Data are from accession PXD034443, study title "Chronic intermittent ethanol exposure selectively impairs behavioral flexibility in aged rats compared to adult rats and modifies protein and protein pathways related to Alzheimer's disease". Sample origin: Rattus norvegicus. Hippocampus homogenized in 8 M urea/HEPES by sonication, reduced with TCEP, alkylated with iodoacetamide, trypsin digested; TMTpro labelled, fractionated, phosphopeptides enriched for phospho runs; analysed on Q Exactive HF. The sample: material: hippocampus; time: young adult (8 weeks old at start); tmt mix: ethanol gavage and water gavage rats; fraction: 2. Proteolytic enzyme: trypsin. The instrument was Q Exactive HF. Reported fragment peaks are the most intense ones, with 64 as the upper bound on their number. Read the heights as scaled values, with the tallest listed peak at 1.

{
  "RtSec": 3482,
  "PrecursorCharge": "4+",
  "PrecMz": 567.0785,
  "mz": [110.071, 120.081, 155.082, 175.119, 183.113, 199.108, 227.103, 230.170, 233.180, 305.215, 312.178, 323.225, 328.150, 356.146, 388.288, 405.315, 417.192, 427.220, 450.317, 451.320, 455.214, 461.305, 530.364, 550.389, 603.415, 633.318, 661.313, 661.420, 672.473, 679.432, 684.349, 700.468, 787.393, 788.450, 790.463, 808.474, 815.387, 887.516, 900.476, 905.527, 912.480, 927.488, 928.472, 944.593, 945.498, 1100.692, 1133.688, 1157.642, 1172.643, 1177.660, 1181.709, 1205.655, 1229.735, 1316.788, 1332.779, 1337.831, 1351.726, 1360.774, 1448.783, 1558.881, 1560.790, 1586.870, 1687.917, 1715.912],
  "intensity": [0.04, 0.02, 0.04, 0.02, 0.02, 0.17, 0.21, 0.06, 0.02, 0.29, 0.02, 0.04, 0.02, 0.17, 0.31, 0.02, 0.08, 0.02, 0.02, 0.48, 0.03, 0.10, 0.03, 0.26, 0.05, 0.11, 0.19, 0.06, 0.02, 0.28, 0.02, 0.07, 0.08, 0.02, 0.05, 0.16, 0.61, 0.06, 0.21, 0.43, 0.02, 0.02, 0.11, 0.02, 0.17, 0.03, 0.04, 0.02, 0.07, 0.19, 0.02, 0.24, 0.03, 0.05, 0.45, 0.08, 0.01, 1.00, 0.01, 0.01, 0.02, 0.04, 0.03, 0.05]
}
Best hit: MERPFPGIK[+304.2071]PEEVK[+304.2071] (0.99)
PTMs: a TMTpro tag on K9 and a TMTpro tag on K14; Calculated monoisotopic mass: 2264.2848 Da; Protein match: Inositol-3-phosphate synthase 1 (Isyna1, Q6AYK3); Location: 508-521; Precursor neutral mass: 2264.285 Da
What each peak is:
imm F 120.081
internal-PG 155.082
internal-PE-CO 199.108
internal-PE 227.103
cleaved tag 305.215
internal-PEE 356.146
b_3 417.192
y_1 451.320
internal-PEEV 455.214
internal-K[+304.2071]P 530.364
y_2 550.389
internal-GIK[+304.2071] 603.415
a_5 633.318
b_5 661.313
y_3-H2O 661.420
y_3 679.432
internal-PGIK[+304.2071] 700.468
a_7 787.393
internal-K[+304.2071]PEE 788.450
y_4-H2O 790.463
y_4 808.474
b_7 815.387
y_5-H2O 887.516
a_8 900.476
y_5 905.527
b_8 928.472
internal-PFPGIK[+304.2071] 944.593
a_9 1332.779
y_6 1337.831
b_9 1360.774
a_11 1558.881
b_11 1586.870
a_12 1687.917
b_12 1715.912